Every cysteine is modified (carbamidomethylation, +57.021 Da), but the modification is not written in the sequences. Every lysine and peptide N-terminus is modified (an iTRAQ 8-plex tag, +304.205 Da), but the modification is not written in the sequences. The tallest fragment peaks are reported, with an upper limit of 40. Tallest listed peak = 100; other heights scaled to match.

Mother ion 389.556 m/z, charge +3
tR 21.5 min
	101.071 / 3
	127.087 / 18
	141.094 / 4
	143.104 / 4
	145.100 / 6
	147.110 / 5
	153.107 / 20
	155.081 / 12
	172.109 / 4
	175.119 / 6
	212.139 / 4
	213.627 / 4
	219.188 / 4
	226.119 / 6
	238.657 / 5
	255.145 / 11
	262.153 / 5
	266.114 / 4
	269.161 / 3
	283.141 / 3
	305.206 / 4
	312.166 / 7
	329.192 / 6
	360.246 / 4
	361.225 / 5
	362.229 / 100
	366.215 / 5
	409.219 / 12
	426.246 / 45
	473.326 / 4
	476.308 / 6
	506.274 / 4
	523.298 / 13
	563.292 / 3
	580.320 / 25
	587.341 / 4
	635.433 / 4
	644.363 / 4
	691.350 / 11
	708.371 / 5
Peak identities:
175.119: y1
329.192: y3
426.246: y4
213.627: y4^2
523.298: y5
262.153: y5^2
580.320: y6
708.371: y7
362.229: b1
587.341: b3
644.363: b4
255.145: y2-17
312.166: y3-17
409.219: y4-17
506.274: y5-17
563.292: y6-17
691.350: y7-17
127.087: internal GP-28
155.081: internal GP
226.119: internal PQ
283.141: internal PQG
101.071: imm(Q)
Proposed peptide: GPQGPPGPR
Estimated confidence: very high, 99%
Modifications: only the fixed ones
Chemical formula: C44[13C]7H83N16[15N]O14
Monoisotopic mass: 1165.6511 Da
Bond coverage: 7 of 8
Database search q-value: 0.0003
From protein: C1q domain-containing protein (LOC102190762, A0A452G0Q8)
Neutral mass: 1165.646 Da

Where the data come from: The sample derives from Capra hircus. Sample details: strain: Anhui white goat; material: ovary; itraq mix: prepubertal and pubertal ovaries. The protease used was trypsin. For these measurements the instrument was Q Exactive HF.